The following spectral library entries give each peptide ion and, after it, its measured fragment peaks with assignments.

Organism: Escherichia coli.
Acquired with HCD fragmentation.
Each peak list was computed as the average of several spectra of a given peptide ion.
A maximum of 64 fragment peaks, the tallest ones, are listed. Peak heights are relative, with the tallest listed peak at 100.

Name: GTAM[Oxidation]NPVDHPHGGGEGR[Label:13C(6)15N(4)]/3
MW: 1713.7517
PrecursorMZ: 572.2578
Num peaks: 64
92.563 6
92.565 6
110.072 38 immonium H
113.072 12
127.087 4
131.082 3 a2
138.055 29
138.431 3
141.066 21 b2-18
153.066 4
159.077 11 b2
166.062 5
167.082 5
169.134 13 internal PV-28
184.109 12
185.128 13 y1
197.129 3 internal PV
198.088 3
202.054 5
207.124 6
212.104 43 b3-18
217.065 12
219.081 5 internal AM[Oxidation]
225.099 11 internal DH-28
230.114 5 b3
235.109 4
242.149 28 y2
253.094 13 internal DH
262.086 7 internal M[Oxidation]N
269.126 3
277.118 3
293.161 5
294.147 4
312.156 17 internal PVD
340.162 17 y7^2
345.154 24
354.168 6 y3-17
359.139 5 b4-18
379.684 4 y8-18^2
380.157 11
388.689 17 y8^2
410.168 5
421.221 15
435.862 4
448.211 11 y9-18^2
457.217 4 y9^2
485.235 4 y5
514.734 5 y10^2
518.236 3
542.258 48 y6
564.266 5 y11^2
564.768 5 y11^2 isotope
603.787 14 y12-18^2
610.268 4
612.792 37 y12^2
661.299 4 y7-18
669.813 4 y13^2
671.277 4
679.316 29 y7
758.348 4
776.369 100 y8
913.426 18 y9
1028.455 5 y10
1543.481 3
Match confidence: 0.99

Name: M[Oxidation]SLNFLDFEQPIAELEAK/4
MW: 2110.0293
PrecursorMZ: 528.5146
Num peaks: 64
129.102 9 y1-18
147.113 9 y1
197.128 33
215.139 13
218.150 22 y2
225.123 59
234.123 12
258.108 10
262.118 14
303.434 45
339.166 80
347.194 14 y3
357.176 31
458.238 28
460.276 24 y4
476.250 9
486.233 73
490.231 11 internal NFLD
504.246 46
554.296 12
589.320 20 y5
599.314 35
617.325 18
660.355 21 y6
714.347 25
732.360 12
811.383 13
853.961 8
860.467 14
861.421 16
870.493 96 y8
917.013 14
969.487 10
981.516 21 y9-17
990.457 11
994.510 9
995.024 12
995.279 10
998.561 44 y9
999.278 27
999.539 40
1003.517 53
1024.526 10
1081.095 17
1124.568 15
1127.594 51 y10
1130.654 19
1131.135 11
1166.982 9
1167.627 20
1167.938 9
1187.179 9
1187.681 15
1204.980 13
1228.649 9
1252.353 9
1252.671 10
1274.659 56 y11
1372.666 9 y12-17
1389.343 8
1389.691 100 y12
1392.750 15
1502.768 43 y13
1649.852 10 y14
Match confidence: 0.99

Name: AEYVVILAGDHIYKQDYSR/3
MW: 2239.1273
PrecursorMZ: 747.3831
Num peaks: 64
110.071 22 immonium H
120.081 23
129.102 67
134.993 18
136.076 81 immonium Y
147.047 76
147.113 24
173.092 20 a2
175.119 51 y1
187.144 24
191.073 21
200.139 34
201.087 35 b2
210.025 37
215.139 34
216.098 51
235.145 21
287.135 52
300.120 39
303.437 44
364.151 45 b3
403.228 20
463.218 24 b4
519.257 30
529.263 21
532.797 23
562.304 26
605.305 20 y9^2
632.386 44
640.839 42
641.333 36
691.352 55
695.359 56
720.380 18
726.849 36 y12^2
730.389 39
738.371 40
738.897 84
741.364 42
750.435 29
754.409 22
783.389 42 y13^2
827.393 22
839.930 50 y14^2
854.448 41
867.497 31
879.460 18
889.466 66 y15^2
909.456 22
936.495 100
939.000 28 y16^2
963.455 38
967.534 66
980.575 18
1020.534 19 y17^2
1064.531 36
1066.583 19
1072.549 21 y8
1095.602 40
1123.621 44
1179.607 20
1208.687 23
1279.714 39
1280.686 36
Match confidence: 0.99